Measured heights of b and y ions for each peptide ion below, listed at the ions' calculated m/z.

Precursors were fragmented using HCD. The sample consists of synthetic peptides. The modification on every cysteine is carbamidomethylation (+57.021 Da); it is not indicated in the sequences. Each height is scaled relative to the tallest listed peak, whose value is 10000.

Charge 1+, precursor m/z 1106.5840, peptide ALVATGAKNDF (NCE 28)
mass = 185.13, height = 1122, assignment = b_2
mass = 284.20, height = 3052, assignment = b_3
mass = 355.23, height = 1835, assignment = b_4
mass = 395.16, height = 677, assignment = y_3
mass = 456.28, height = 1611, assignment = b_5
mass = 513.30, height = 3030, assignment = b_6
mass = 523.25, height = 10000, assignment = y_4
mass = 584.34, height = 4531, assignment = b_7
mass = 594.29, height = 3464, assignment = y_5
mass = 651.31, height = 7310, assignment = y_6
mass = 712.44, height = 1648, assignment = b_8
mass = 752.36, height = 8130, assignment = y_7
mass = 823.39, height = 6631, assignment = y_8
mass = 826.48, height = 4602, assignment = b_9
mass = 922.46, height = 2451, assignment = y_9
mass = 941.51, height = 8428, assignment = b_10
mass = 1035.55, height = 286, assignment = y_10

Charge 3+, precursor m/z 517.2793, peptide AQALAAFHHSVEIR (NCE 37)
mass = 175.12, height = 2766, assignment = y_1
mass = 200.10, height = 9297, assignment = b_2
mass = 271.14, height = 3252, assignment = b_3
mass = 288.20, height = 7549, assignment = y_2
mass = 370.71, height = 2610, assignment = y_6 2+
mass = 384.22, height = 116, assignment = b_4
mass = 417.25, height = 843, assignment = y_3
mass = 439.24, height = 4524, assignment = y_7 2+
mass = 512.77, height = 1418, assignment = y_8 2+
mass = 516.31, height = 1189, assignment = y_4
mass = 517.76, height = 88, assignment = b_10 2+
mass = 526.30, height = 46, assignment = b_6
mass = 548.29, height = 2162, assignment = y_9 2+
mass = 567.30, height = 179, assignment = b_11 2+
mass = 583.81, height = 3323, assignment = y_10 2+
mass = 603.35, height = 6782, assignment = y_5
mass = 640.35, height = 1425, assignment = y_11 2+
mass = 675.87, height = 1971, assignment = y_12 2+
mass = 740.40, height = 10000, assignment = y_6
mass = 877.46, height = 3782, assignment = y_7
mass = 1024.53, height = 1573, assignment = y_8
mass = 1034.52, height = 35, assignment = b_10
mass = 1095.57, height = 825, assignment = y_9
mass = 1166.61, height = 849, assignment = y_10
mass = 1279.69, height = 34, assignment = y_11

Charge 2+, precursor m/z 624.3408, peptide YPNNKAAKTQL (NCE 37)
mass = 260.16, height = 2634, assignment = y_2
mass = 261.12, height = 6030, assignment = b_2
mass = 375.17, height = 3635, assignment = b_3
mass = 489.30, height = 5210, assignment = y_4
mass = 494.76, height = 3657, assignment = b_9 2+
mass = 542.81, height = 10000, assignment = y_10 2+
mass = 560.34, height = 3535, assignment = y_5
mass = 631.38, height = 7197, assignment = y_6
mass = 688.34, height = 3196, assignment = b_6
mass = 987.56, height = 4050, assignment = y_9
mass = 988.52, height = 3938, assignment = b_9

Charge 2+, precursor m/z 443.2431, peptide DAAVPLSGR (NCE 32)
mass = 175.12, height = 623, assignment = y_1
mass = 187.07, height = 4834, assignment = b_2
mass = 232.14, height = 93, assignment = y_2
mass = 258.11, height = 5146, assignment = b_3
mass = 265.16, height = 1030, assignment = y_5 2+
mass = 319.17, height = 548, assignment = y_3
mass = 357.18, height = 164, assignment = b_4
mass = 432.26, height = 532, assignment = y_4
mass = 529.31, height = 10000, assignment = y_5
mass = 628.38, height = 767, assignment = y_6
mass = 699.41, height = 868, assignment = y_7